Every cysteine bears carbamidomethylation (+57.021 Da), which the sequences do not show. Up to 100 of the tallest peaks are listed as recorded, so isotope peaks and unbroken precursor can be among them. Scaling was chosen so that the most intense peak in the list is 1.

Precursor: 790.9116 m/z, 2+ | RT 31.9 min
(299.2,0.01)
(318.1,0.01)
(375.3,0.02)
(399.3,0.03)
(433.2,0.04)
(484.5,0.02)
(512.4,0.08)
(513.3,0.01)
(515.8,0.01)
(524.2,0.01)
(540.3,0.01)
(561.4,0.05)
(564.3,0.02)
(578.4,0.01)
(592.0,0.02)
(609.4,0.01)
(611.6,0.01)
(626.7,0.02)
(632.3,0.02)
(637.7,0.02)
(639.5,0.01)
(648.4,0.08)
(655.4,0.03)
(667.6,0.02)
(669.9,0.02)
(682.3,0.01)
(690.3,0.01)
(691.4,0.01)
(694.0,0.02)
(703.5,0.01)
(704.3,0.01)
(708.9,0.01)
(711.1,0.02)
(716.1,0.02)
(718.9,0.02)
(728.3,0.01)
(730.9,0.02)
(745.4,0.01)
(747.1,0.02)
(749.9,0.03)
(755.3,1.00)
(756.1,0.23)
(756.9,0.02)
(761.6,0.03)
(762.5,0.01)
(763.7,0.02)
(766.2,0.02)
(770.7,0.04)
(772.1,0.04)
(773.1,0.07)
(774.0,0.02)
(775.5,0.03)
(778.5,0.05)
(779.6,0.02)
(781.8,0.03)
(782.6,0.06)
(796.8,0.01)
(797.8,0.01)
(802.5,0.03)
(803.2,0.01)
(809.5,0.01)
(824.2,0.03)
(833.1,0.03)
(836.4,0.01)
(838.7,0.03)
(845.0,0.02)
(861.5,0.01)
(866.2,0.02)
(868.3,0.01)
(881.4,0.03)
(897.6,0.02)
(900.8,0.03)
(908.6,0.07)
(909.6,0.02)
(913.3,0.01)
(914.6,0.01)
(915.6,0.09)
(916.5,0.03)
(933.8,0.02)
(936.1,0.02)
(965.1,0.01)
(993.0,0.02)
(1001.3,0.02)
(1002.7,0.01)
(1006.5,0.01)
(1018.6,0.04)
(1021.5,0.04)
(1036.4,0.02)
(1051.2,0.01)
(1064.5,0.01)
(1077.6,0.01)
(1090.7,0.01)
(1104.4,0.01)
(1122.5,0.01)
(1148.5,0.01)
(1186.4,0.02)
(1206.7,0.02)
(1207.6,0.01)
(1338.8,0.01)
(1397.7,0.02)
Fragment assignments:
ion	m/z
y5	561.4
y6	648.4
y7	761.6
y8	908.6
y9	1021.5
y12^2+	669.9
b11	1206.7
b6-H2O	655.4
b7-H2O	802.5
b8-H2O	915.6
y7 isotope	762.5
y8 isotope	909.6
b8-H2O isotope	916.5
b11 isotope	1207.6
Match: EISETLFLSEGTVR (probable)
Mods: none
Molecular formula: C69H113N17O25
Backbone bonds with an ion: 7 of 13
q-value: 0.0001
Precursor neutral mass: 1579.809 Da

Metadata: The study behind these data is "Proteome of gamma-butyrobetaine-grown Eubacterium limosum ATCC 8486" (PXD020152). Sampled organism(s): Eubacterium limosum. Recorded for this sample: strain: ATCC 8486; genome: CP019962.1; material: cells; treatment: gamma-butyrobetaine as growth substrate; dose: 50 mM; medium: defined anaerobic low salt medium. The protein sample was treated with trypsin for digestion. The experiment used Orbitrap Fusion as its mass spectrometer. Fragment masses are of low resolution, good to about 0.5 m/z.